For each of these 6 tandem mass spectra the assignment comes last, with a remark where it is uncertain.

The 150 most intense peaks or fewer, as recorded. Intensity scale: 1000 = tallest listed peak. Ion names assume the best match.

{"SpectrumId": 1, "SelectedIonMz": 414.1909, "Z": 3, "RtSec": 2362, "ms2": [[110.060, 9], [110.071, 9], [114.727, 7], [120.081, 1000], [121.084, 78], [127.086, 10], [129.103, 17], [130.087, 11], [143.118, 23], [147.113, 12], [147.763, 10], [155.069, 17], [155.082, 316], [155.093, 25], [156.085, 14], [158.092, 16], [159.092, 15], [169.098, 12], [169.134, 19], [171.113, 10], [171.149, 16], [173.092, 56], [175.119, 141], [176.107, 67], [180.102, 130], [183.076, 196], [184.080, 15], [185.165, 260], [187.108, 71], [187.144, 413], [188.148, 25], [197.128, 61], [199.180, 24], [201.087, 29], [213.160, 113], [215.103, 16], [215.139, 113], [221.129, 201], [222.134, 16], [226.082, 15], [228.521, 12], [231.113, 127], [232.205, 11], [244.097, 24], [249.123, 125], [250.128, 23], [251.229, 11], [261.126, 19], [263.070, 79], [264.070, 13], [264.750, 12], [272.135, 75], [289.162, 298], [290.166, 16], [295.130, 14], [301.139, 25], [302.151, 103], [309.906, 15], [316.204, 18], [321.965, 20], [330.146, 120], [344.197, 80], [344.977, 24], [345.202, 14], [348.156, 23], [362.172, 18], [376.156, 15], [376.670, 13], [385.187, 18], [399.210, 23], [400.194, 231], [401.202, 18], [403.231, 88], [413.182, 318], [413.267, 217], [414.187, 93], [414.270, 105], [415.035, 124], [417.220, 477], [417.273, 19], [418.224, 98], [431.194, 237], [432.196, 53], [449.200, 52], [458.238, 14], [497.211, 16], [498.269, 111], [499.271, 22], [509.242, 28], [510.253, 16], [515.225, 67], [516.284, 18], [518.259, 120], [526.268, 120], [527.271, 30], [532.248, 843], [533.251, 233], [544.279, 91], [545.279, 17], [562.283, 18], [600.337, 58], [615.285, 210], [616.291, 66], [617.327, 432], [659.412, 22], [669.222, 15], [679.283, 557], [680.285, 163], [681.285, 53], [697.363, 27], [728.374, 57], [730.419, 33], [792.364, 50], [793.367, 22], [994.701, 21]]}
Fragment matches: y1 = 175.119, y2 = 289.162, y3 = 417.220, y4 = 532.248, y5 = 679.283, y6 = 792.364, b2 = 201.087, b3 = 348.156, b4 = 449.200, b5 = 562.283, y1-NH3 = 158.092, y2-NH3 = 272.135, y3-H2O = 399.210, y3-NH3 = 400.194, y4-NH3 = 515.225, y5-CH4SO = 615.285, b2-H2O = 183.076, b3-H2O = 330.146, b4-H2O = 431.194, b5-H2O = 544.279, a2 = 173.092, int TL-CO = 187.144, int TL-H2O = 197.128, int TL = 215.139, int FT-CO = 221.129, int FT-H2O = 231.113, int FT = 249.123, int LM(ox) = 261.126, int M(ox)D = 263.070, int TLM(ox) = 362.172, int LM(ox)D = 376.156, int FTLM(ox) = 509.242, Imm-F = 120.081, Imm-F 13C = 121.084, b2-H2O 13C = 184.080, int TL-CO 13C = 188.148, int FT-CO 13C = 222.134, int FT 13C = 250.128, y2 13C = 290.166, y3-NH3 13C = 401.202, y3 13C = 418.224, b4-H2O 13C = 432.196, y4 13C = 533.251, b5-H2O 13C = 545.279, y5-CH4SO 13C = 616.291, y5 13C = 680.285, y5 13C2 = 681.285, y6 13C = 793.367
Proposed sequence: EAFTLM(ox)DQNR [tentative] or EAFTIM(ox)DQNR [tentative]
These differ only by I and L, which have the same mass.

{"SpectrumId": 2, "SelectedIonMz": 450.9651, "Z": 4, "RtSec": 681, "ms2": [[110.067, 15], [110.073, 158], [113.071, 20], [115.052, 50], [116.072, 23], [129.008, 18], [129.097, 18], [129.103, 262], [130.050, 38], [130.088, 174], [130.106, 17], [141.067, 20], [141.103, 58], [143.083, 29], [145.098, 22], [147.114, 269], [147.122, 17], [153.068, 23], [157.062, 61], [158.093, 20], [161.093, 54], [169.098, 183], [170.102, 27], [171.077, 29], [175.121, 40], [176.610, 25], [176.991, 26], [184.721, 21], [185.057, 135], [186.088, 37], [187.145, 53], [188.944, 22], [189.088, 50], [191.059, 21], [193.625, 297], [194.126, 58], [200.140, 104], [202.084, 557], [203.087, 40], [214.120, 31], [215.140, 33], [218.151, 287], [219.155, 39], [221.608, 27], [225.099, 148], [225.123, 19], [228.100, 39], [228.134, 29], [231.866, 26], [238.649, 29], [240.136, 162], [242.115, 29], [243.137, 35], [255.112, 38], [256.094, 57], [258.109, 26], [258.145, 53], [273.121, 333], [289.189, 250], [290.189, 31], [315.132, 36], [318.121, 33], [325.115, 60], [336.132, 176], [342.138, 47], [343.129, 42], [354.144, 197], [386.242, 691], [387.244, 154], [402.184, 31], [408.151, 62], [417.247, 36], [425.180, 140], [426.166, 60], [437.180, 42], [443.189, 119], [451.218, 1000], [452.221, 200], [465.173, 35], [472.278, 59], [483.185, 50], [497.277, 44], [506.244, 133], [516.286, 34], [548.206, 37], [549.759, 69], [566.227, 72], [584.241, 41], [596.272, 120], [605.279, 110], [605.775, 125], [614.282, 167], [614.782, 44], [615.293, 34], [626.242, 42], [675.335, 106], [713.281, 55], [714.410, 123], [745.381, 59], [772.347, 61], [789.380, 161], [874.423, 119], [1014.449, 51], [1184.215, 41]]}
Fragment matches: y1 = 147.114, y2 = 218.151, y3 = 289.189, y3++ = 145.098, y4 = 386.242, y4++ = 193.625, y5++ = 258.145, y7 = 745.381, y8 = 874.423, y9++ = 506.244, y10++ = 549.759, y11++ = 614.282, b2 = 202.084, b3 = 273.121, y1-H2O = 129.103, y1-NH3 = 130.088, y2-H2O = 200.140, y5-H2O = 497.277, y11-H2O++ = 605.279, b2-NH3 = 185.057, b3-H2O = 255.112, b3-NH3 = 256.094, b4-NH3 = 343.129, b5-H2O = 443.189, b8-H2O = 772.347, int PA-CO = 141.103, int AA = 143.083, int NA-CO = 158.093, int ST-CO = 161.093, int PA = 169.098, int ST-H2O = 171.077, int NA = 186.088, int TL-CO = 187.145, int ST = 189.088, int TL = 215.140, int SH = 225.099, int LE-H2O = 225.123, int PAA = 240.136, int LE = 243.137, int ESH-H2O = 336.132, int ESH = 354.144, int ESHE = 483.185, Imm-H = 110.073, y1-H2O 13C = 130.106, int PA 13C = 170.102, y4++ 13C = 194.126, b2 13C = 203.087, y2 13C = 219.155, y3 13C = 290.189, y4 13C = 387.244, y11-H2O++ 13C = 605.775, y11++ 13C = 614.782
Proposed sequence: SNASTLESHETEEPAAK [confident]
Monoisotopic mass: 1799.8174 Da
Protein match: tRNA (adenine(58)-N(1))-methyltransferase non-catalytic subunit TRM6 (TRMT6, Q9UJA5)
Order not fixed by the main ion series: S1-N2, S4-L6, T11-E12

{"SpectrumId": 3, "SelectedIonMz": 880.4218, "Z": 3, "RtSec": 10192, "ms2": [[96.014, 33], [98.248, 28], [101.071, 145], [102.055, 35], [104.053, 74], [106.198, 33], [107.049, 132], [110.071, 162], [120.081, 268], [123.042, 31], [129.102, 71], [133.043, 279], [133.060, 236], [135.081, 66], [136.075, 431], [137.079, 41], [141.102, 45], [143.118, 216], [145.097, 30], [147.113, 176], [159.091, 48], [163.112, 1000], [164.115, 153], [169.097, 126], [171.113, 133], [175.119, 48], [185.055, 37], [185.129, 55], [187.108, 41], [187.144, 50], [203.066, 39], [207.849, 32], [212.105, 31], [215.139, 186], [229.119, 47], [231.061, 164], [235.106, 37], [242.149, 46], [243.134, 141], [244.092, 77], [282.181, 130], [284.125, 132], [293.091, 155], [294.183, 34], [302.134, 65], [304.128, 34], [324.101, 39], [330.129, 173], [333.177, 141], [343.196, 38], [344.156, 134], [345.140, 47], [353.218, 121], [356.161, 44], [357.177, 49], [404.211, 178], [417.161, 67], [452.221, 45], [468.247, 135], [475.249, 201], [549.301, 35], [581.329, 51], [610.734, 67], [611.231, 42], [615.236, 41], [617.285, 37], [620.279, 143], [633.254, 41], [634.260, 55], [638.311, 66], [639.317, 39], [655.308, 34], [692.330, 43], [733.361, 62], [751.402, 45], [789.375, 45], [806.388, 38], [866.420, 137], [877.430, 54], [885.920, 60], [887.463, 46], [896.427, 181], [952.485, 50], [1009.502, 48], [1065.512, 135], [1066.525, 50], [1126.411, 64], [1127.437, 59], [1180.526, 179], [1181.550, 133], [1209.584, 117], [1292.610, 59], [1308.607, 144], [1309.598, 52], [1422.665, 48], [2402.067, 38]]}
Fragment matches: y1 = 147.113, y3 = 333.177, y4 = 404.211, y5 = 475.249, y6 = 638.311, y7 = 751.402, y8 = 866.420, y10 = 1065.512, y11 = 1180.526, y12 = 1308.607, y17++ = 887.463, b2 = 231.061, b3 = 330.129, b4 = 417.161, y1-H2O = 129.102, y5-H2O++ = 229.119, b6-H2O = 633.254, a2 = 203.066, a3 = 302.134, int PAL = 282.181, int DPA = 284.125, int PALA = 353.218, int LQD = 357.177, Imm-Q = 101.071, Imm-E = 102.055, Imm-F = 120.081, Imm-Y = 136.075, Imm-Y 13C = 137.079, b6-H2O 13C = 634.260, y6 13C = 639.317
Proposed sequence: DDVSSFVDPALALQDAQDLYAAGEK at M+1 [fairly confident]
Monoisotopic mass: 2637.2446 Da
Protein match: Annexin A8-like protein 1 (ANXA8L1, Q5VT79)
Order not fixed by the main ion series: S5-D8, P9-L13, A16-Q17, G23-E24

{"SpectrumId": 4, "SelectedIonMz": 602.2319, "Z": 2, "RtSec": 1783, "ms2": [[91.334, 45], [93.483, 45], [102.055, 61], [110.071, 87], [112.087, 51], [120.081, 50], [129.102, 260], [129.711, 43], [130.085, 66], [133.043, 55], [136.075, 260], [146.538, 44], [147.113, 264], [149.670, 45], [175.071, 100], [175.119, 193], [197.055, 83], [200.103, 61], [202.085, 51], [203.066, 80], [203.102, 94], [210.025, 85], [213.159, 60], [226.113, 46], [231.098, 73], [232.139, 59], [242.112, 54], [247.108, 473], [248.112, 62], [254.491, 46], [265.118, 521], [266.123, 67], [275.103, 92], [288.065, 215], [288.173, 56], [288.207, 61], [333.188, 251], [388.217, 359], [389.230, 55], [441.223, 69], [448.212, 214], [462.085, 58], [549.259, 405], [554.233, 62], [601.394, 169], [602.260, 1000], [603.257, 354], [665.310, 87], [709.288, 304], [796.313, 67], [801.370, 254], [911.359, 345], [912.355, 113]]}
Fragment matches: y1 = 175.119, y2 = 232.139, y3 = 333.188, y4 = 448.212, y5 = 549.259, y6 = 709.288, y7 = 796.313, y8 = 911.359, b2-H2O = 275.103, a1 = 102.055, a2 = 265.118, int N(deam)S-CO = 175.071, int N(deam)S = 203.066, Imm-R-NH3 = 112.087, Imm-C(cam) = 133.043, Imm-Y = 136.075, a2 13C = 266.123, y8 13C = 912.355
Proposed sequence: EYN(deam)SC(cam)TDTGR [confident]
Monoisotopic mass: 1202.4510 Da
Protein match: 72 kDa type IV collagenase (MMP2, P08253)
Order not fixed by the main ion series: E1-Y2

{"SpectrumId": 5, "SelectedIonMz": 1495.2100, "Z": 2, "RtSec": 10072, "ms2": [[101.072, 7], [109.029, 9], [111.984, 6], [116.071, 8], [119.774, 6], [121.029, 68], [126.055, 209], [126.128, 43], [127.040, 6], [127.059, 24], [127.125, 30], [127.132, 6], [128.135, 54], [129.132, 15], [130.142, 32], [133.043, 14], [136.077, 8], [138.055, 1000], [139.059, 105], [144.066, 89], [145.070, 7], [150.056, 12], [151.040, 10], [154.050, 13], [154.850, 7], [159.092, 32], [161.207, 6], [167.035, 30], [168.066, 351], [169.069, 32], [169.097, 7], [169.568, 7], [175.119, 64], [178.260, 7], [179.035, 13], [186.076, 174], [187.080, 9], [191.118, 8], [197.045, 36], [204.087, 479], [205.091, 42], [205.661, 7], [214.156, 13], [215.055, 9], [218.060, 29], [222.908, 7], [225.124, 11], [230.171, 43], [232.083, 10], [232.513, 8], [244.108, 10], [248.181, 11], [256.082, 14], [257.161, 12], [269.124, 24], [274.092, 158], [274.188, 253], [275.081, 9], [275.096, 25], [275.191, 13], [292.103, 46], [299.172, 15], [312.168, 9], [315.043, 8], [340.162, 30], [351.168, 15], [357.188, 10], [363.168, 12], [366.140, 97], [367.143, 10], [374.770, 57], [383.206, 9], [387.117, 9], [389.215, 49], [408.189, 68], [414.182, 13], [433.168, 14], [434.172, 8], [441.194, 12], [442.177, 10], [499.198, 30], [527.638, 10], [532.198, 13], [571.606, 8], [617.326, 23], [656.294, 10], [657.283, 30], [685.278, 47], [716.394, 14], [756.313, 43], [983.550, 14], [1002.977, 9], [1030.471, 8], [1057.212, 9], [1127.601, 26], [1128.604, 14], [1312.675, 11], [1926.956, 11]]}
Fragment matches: y1 = 175.119, y2 = 274.188, y3 = 389.215, y5 = 617.326, y6 = 716.394, y9 = 983.550, y11 = 1127.601, y13 = 1312.675, y19 = 1926.956, b3 = 299.172, y2-NH3 = 257.161, b2-NH3 = 225.124, b4-H2O = 441.194, b4-NH3 = 442.177, b5-NH3 = 499.198, b6-NH3 = 685.278, b7-NH3 = 756.313, a1 = 101.072, a2 = 214.156, Imm-C(cam) = 133.043, Imm-W = 159.092, y2 13C = 275.191, y11 13C = 1128.604
Proposed sequence: QLGC(cam)GWAMSAPGNAQFGQGSGPIVLDDVR at M+1 [fairly confident]
Monoisotopic mass: 2987.4018 Da
Protein match: Scavenger receptor cysteine-rich domain-containing protein DMBT1 (DMBT1, Q9UGM3)
Order not fixed by the main ion series: Q1-G3, C4-A10, P11-F16, G17-Q18, G19-S20, G21-I23, L25-D26

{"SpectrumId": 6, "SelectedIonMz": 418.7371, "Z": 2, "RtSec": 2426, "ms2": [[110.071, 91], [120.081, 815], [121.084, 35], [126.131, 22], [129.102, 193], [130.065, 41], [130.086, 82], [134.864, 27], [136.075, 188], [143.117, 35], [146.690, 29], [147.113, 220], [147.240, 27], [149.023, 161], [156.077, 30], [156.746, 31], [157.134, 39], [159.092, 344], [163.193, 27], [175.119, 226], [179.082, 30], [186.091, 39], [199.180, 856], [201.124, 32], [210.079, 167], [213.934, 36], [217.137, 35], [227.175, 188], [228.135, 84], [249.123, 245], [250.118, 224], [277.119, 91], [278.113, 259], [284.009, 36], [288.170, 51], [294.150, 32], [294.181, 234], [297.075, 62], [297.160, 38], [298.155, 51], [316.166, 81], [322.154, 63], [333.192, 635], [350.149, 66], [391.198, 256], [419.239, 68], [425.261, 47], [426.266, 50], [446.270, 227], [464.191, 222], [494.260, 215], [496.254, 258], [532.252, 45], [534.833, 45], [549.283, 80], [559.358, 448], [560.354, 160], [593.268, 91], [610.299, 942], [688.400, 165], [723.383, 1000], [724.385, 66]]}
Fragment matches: y1 = 147.113, y2 = 333.192, y3 = 496.254, y4 = 610.299, y5 = 723.383, b2 = 227.175, y1-H2O = 129.102, y1-NH3 = 130.086, y2-NH3 = 316.166, y4-NH3 = 593.268, a2 = 199.180, int LN = 228.135, int NY-CO = 250.118, int NY = 278.113, int YW-CO = 322.154, int YW = 350.149, int LNY = 391.198, int NYW = 464.191, Imm-Y = 136.075, Imm-W = 159.092, y5 13C = 724.385
Proposed sequence: ILNYWK [tentative] or LLNYWK [tentative]
These differ only by I and L, which have the same mass.

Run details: The specimen is from Homo sapiens. Proteolysis: trypsin. How were the ions fragmented? By HCD.